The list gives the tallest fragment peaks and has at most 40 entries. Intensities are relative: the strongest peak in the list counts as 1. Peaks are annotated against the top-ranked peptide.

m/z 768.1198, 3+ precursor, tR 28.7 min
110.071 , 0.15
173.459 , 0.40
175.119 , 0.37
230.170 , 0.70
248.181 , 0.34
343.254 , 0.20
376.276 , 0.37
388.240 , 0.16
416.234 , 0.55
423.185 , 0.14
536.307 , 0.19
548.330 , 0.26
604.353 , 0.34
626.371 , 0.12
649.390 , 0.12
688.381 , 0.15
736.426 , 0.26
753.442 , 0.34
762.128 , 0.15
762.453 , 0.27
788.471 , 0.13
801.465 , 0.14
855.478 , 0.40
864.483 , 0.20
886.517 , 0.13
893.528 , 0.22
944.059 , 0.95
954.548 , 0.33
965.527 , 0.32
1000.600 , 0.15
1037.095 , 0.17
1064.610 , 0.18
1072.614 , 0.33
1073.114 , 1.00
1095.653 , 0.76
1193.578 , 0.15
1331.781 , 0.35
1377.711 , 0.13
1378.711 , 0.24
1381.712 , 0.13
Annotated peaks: 175.119 y1, 1095.653 y10, 548.330 y10²⁺, 788.471 y15²⁺, 416.234 b2, 626.371 b4, 855.478 b7, 954.548 b8, 604.353 b10²⁺, 801.465 b14²⁺, 893.528 b16²⁺, 1000.600 b18²⁺, 1331.781 y12-NH3, 388.240 a2, 230.170 cleaved tag
Plausible peptides:
1. (tmt)-GEPLTAGVPRPPSLLATLQR: firm, 99%
Modifications: a TMT 6/10/11-plex tag on the N-terminus | Precursor error: +0.2 ppm | Bond coverage: 10 of 19 | Protein: Disco-interacting protein 2 homolog A (DIP2A, Q14689) | Species: Homo sapiens | Measured neutral mass: 2301.338 Da

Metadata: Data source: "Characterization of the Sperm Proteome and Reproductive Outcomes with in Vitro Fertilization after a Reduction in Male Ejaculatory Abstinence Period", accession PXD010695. The sample derives from Homo sapiens. Recorded for this sample: material: sperm from semen; clinical group: normal. Peptides were generated by digestion with trypsin. Acquisition: HCD on Orbitrap Fusion.